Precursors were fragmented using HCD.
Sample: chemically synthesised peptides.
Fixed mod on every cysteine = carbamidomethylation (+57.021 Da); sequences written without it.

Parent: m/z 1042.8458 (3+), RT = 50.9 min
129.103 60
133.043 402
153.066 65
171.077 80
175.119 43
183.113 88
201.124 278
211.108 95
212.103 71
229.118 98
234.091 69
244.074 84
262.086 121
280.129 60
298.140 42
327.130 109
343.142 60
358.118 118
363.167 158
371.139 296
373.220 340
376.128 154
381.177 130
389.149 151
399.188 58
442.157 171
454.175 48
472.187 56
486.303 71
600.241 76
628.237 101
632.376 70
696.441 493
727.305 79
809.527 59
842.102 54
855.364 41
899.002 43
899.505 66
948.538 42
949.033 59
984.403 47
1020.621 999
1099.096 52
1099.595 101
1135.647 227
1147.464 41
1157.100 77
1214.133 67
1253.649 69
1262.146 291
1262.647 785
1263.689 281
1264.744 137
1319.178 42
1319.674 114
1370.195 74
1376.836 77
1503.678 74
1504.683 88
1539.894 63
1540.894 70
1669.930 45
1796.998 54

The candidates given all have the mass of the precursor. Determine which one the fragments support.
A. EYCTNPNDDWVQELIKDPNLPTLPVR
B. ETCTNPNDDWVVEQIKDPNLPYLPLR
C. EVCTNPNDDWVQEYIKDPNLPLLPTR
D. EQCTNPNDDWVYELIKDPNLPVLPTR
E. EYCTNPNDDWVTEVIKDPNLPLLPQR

(C)
The b and y ion matches total 1 for A, 1 for B, 18 for C, 3 for D and 1 for E.

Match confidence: very high, 99%
Ion assignments: 1020.621: y9 | 1262.647: y21^2 13C | 696.441: y6 | 133.043: imm C(cam) | 373.220: y3 | 371.139: b3-H2O | 1262.146: y21^2 | 201.124: a2 | 1135.647: y10 | 442.157: int. PNDD | 376.128: int. CTN | 389.149: b3 | 262.086: int. CT | 358.118: int. CTN-H2O | 1319.674: y22^2 13C | 327.130: int. PND | 628.237: int. PNDDW | 1099.595: y18^2 13C | 229.118: b2 | 211.108: b2-H2O | 244.074: int. CT-H2O | 727.305: int. PNDDWV | 1376.836: y12 | 212.103: int. NP | 486.303: y4 | 632.376: y11^2 | 1540.894: y13 13C | 1253.649: y21-NH3^2 | 234.091: int. CT-CO | 899.505: y15^2 13C | 1539.894: y13 | 949.033: y16^2 13C | 809.527: y7 | 472.187: b4-H2O | 1796.998: y15 | 1099.096: y18^2 | 175.119: y1 | 899.002: y15^2 | 948.538: y16^2 | 1319.178: y22^2